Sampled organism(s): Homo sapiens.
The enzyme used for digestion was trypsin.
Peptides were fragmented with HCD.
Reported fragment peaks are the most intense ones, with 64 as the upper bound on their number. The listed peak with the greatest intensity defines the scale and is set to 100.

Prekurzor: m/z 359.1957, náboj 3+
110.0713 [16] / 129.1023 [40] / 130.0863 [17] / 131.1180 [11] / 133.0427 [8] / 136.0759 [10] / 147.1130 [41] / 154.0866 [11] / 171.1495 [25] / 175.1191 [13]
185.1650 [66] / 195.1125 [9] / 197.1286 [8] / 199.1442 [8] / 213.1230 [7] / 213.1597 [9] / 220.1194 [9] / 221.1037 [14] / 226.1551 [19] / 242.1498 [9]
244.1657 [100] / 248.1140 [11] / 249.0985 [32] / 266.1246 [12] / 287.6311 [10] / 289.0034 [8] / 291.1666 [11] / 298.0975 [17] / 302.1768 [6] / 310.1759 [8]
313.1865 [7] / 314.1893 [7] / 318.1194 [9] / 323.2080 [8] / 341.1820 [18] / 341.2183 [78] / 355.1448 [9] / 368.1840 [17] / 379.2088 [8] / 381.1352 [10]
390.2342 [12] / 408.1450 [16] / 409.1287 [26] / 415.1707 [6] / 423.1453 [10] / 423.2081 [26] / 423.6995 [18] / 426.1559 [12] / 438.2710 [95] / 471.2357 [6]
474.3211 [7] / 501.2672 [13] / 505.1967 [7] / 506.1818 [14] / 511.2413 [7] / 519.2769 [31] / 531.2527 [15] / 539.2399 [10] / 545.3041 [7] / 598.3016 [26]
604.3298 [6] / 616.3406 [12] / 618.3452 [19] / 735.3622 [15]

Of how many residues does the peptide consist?
It has 9 residues.

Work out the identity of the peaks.
147.1130 is y1 +K, 244.1657 is y2 +P, 438.2710 is y4 +PP, 598.3016 is y5 +C(cam), 213.1597 is b2 +VI, 341.2183 is b3 +Q, 735.3622 is b6 +HC(cam)P, 368.1840 is b6²⁺, 129.1023 is y1-H2O, 130.0863 is y1-NH3, 226.1551 is y2-H2O, 423.6995 is y7-NH3²⁺, 323.2080 is b3-H2O, 185.1650 is a2, 195.1125 is internal PP, 242.1498 is internal IQ, 266.1246 is internal QH, 298.0975 is internal HC(cam), 355.1448 is internal C(cam)PP, 379.2088 is internal IQH, 426.1559 is internal QHC(cam), 539.2399 is internal IQHC(cam), 110.0713 is imm H, 133.0427 is imm C(cam)

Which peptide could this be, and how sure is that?
VIQHC(cam)PPPK, probability 99%